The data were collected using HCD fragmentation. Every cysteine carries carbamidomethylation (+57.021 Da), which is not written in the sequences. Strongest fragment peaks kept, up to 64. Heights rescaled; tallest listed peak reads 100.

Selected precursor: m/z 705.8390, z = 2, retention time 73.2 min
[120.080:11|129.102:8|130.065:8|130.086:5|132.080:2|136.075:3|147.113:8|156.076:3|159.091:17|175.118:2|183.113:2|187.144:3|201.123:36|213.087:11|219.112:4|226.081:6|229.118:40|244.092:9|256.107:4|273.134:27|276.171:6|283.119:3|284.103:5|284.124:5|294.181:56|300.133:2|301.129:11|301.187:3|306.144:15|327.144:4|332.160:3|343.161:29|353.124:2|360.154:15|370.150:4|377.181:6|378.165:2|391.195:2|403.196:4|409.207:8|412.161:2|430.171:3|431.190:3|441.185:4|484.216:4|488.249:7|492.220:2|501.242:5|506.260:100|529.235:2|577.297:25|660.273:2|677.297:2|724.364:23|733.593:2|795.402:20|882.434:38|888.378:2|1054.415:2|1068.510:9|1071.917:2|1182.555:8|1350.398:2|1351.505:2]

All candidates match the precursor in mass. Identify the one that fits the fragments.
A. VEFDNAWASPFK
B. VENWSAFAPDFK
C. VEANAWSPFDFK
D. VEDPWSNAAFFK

The answer is VENWSAFAPDFK, option B. Matched b and y ion counts: 4 for A, 13 for B, 5 for C and 4 for D.

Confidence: 0.99
Labelled peaks:
147.113	y(1)
294.181	y(2)
409.207	y(3)
506.260	y(4)
577.297	y(5)
724.364	y(6)
795.402	y(7)
882.434	y(8)
1068.510	y(9)
1182.555	y(10)
229.118	b(2)
343.161	b(3)
529.235	b(4)
129.102	y(1)-H2O
130.086	y(1)-NH3
276.171	y(2)-H2O
391.195	y(3)-H2O
488.249	y(4)-H2O
201.123	a(2)
501.242	a(4)
213.087	internal-PD
219.112	internal-AF
226.081	internal-EN-H2O
244.092	internal-EN
273.134	internal-NW-CO
284.124	internal-APD
301.129	internal-NW
306.144	internal-SAF
360.154	internal-PDF
377.181	internal-SAFA
412.161	internal-ENW-H2O
430.171	internal-ENW
431.190	internal-FAPD
492.220	internal-WSAF
120.080	imm F
159.091	imm W